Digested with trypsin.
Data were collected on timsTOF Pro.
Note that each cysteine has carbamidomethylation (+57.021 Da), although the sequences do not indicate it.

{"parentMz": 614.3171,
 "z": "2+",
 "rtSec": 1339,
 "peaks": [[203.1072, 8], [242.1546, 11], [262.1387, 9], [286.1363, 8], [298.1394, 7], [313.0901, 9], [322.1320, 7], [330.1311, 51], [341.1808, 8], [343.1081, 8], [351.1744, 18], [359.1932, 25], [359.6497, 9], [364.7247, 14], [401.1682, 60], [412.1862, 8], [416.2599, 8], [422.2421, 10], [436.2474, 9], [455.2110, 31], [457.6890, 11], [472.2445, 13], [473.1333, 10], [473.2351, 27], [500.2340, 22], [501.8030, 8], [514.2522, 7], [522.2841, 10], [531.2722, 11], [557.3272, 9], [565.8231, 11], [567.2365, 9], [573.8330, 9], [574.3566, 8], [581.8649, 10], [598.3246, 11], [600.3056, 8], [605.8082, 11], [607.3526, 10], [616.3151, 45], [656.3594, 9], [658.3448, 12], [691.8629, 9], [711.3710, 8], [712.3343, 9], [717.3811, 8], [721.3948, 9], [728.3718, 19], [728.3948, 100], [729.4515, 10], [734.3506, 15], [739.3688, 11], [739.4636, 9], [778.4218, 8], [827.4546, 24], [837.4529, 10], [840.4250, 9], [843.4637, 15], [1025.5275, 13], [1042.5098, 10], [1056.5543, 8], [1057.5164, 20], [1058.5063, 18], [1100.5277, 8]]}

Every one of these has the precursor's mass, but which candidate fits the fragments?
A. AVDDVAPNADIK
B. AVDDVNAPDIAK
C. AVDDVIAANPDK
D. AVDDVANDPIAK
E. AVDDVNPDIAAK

AVDDVIAANPDK, listed as C. Matched ions (b and y): 6 for A, 6 for B, 9 for C, 6 for D and 6 for E.

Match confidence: 0.99
Labelled peaks: 728.39 [y7]; 401.17 [b4]; 330.13 [int VDD]; 473.24 [y4]; 359.19 [y3]; 827.45 [y8]; 500.23 [b5]; 1057.52 [y10]; 605.81 [prec-NH3^2+]; 262.14 [y2]; 711.37 [y7-NH3]; 341.18 [y3-H2O]; 286.14 [b3]